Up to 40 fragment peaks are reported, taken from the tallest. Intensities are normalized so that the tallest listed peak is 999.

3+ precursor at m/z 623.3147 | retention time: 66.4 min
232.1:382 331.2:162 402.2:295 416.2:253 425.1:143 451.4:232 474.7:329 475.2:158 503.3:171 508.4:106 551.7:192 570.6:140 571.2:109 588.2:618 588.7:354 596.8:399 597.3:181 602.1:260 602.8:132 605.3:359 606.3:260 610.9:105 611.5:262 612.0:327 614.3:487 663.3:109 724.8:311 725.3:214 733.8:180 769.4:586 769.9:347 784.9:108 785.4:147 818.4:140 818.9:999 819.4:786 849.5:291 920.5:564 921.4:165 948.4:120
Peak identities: 232.1: y(2), 331.2: y(3), 402.2: y(4), 588.2: y(6), 920.5: y(9), 663.3: b(4), 849.5: b(5), 948.4: b(6), 503.3: b(7)++, 733.8: b(11)++, 769.4: b(12)++, 818.9: b(13)++, 724.8: b(11)-H2O++, 921.4: y(9) M+1
Interpretation: [+304.2071]-EAASWVGC[+57.0215]DSVAVGR (0.99)
Theoretical neutral mass: 1866.9219 Da
Precursor error: +0.2 ppm
Bonds covered: 8 of 14
Protein's organism: Streptomyces formicae

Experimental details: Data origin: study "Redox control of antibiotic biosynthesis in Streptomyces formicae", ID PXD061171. This one is from Streptomyces formicae. Sample details: material: whole-cell biomass; medium: SFM agar; time: 5 days growth. Proteins were proteolysed with trypsin. MS/MS on Orbitrap Eclipse, fragmentation by CID. The fragment scans are low resolution (about ±0.5 m/z).